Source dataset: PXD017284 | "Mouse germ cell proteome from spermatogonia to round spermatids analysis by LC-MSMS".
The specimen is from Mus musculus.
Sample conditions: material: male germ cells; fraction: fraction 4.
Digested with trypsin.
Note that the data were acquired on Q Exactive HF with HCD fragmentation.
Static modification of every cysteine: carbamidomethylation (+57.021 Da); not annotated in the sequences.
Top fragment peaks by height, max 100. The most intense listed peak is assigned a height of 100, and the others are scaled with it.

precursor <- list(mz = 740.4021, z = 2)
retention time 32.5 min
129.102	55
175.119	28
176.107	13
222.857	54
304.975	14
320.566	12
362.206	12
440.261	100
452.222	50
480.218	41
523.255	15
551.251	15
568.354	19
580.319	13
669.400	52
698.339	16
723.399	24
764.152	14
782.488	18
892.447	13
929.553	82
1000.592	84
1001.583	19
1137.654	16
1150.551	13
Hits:
1) VDAGHAFLTKPPAR (near certain, 99%)
Modified residues: none
Calculated mass: 1478.7994 Da
Matched intensity: 65%
Source protein: Nuclear receptor corepressor 2 (Ncor2, Q9WU42)
Residues: 1911-1924
Species: Mus musculus
Precursor neutral mass: 1478.790 Da
Order taken from the database: V1-G4, P11-A13
Peak assignments:
175.12: y1
362.21: FLT internal
440.26: y4
452.22: a5
480.22: b5
551.25: b6
568.35: y5
669.40: y6
782.49: y7
929.55: y8
1000.59: y9
1137.65: y10